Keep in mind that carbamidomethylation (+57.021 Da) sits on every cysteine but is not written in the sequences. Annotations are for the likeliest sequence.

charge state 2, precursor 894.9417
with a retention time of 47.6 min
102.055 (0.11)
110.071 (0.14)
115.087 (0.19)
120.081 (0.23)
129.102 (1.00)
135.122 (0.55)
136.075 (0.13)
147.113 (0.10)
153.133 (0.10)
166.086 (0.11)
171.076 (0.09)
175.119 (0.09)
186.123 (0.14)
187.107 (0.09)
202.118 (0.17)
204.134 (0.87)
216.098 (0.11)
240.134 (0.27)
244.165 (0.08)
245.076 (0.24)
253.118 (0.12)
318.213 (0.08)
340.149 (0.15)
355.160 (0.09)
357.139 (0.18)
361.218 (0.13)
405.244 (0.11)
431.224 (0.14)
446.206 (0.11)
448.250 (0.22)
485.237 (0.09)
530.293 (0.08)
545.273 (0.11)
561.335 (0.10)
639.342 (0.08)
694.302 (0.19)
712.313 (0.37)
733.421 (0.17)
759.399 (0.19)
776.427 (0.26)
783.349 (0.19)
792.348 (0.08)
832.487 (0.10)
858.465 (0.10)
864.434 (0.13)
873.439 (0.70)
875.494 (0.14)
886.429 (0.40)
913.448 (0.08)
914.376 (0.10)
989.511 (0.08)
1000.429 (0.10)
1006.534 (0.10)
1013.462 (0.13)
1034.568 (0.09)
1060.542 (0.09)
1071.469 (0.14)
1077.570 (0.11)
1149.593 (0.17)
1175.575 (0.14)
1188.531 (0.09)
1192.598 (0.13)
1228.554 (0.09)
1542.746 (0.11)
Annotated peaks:
102.055	E immonium
120.081	F immonium
135.122	y1-H2O
136.075	Y immonium
153.133	y1
886.429	precursor-NH3++
1188.531	y10
Putative peptide: K[Label:13C(6)]FGYVDFESAEDLEK[Label:13C(6)] (0.30)
Neutral mass: 1787.869 Da

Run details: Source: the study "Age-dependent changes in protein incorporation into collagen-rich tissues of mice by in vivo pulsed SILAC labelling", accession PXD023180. Taxon: Mus musculus. Recorded for this sample: treatment: pulsed SILAC heavy lysine diet. The enzyme used for digestion was trypsin. Ion dissociation was performed by HCD.